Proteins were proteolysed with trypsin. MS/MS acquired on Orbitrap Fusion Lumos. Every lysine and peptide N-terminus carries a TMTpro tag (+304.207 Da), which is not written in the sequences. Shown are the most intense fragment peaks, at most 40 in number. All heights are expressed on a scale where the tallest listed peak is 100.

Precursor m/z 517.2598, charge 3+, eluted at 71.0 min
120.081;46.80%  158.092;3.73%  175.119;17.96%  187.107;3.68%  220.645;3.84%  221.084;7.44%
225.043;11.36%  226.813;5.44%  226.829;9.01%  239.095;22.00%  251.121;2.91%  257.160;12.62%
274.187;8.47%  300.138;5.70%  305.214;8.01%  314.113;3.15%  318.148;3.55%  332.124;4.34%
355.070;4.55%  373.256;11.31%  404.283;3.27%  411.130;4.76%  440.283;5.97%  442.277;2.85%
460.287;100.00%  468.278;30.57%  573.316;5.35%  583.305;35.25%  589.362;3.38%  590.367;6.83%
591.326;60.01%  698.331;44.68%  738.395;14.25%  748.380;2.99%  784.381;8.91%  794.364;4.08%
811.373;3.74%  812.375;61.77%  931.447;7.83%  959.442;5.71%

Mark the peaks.
y4 460.29
b4 812.38
y5 591.33
F immonium 120.08
b3 698.33
b2 583.31
b1 468.28
y1 175.12
y6 738.40
y2-17 257.16
y3 373.26
a4 784.38
y2 274.19
tag ion 305.21
a5 931.45
a1 440.28
b5 959.44
int(MSV-18) 300.14
y5-18 573.32
b4-18 794.36
y1-17 158.09
int(SV) 187.11
int(MSV) 318.15
y4-18 442.28

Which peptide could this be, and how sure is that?
YDDNFMSVVR (secure)

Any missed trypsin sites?
None present.